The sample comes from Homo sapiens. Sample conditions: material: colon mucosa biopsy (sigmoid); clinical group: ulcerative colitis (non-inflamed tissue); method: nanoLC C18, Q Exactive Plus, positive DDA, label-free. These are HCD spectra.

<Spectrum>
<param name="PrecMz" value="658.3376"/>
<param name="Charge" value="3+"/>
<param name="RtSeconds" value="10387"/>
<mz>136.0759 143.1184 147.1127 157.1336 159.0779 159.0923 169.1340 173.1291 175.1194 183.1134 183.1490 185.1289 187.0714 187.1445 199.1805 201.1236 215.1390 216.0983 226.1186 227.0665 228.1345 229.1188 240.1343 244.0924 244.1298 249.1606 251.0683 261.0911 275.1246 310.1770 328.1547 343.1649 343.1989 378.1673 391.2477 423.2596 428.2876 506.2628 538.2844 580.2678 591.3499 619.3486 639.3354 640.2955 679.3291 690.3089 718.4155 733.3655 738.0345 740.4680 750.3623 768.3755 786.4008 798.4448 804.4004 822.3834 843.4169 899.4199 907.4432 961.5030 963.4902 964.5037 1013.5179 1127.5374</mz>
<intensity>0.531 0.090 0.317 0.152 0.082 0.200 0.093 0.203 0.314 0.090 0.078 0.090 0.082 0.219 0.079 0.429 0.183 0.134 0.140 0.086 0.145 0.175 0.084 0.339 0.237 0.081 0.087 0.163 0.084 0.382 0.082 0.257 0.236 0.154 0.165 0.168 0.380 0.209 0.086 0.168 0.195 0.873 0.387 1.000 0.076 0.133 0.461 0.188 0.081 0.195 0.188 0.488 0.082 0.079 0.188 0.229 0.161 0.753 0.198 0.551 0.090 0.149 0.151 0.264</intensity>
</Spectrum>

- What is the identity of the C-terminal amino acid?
  Lysine, written K.

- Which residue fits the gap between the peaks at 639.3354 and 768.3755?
  Subtraction gives 129.0401, which matches the residue mass of glutamate (E) (129.0426).

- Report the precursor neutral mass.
  Neutral mass = 3 × (m/z − 1.00728) = 1971.991 Da.

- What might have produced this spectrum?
  KDVYIVQDLMETDLYK
Estimated confidence: 99%
Alternative assignments: -

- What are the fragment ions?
  619.35 (b5), 899.42 (y7), 961.50 (b8), 136.08 (imm(Y)), 768.38 (y6), 718.42 (b6), 201.12 (int(DL-CO)), 639.34 (y5), 310.18 (y2), 244.09 (int(QD)), 147.11 (y1), 1127.54 (y9), 343.16 (int(VQD)), 244.13 (b2), 343.20 (b3), 506.26 (b4), 591.35 (a5), 750.36 (y6-H2O), 229.12 (int(DL)), 423.26 (y3), 261.09 (int(ME)), 378.17 (int(DVY)), 228.13 (int(VQ)), 226.12 (b2-H2O), 216.10 (int(QD-CO)), 538.28 (y4)

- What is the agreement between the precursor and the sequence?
  Computed m/z 658.3361, giving +2.3 ppm error.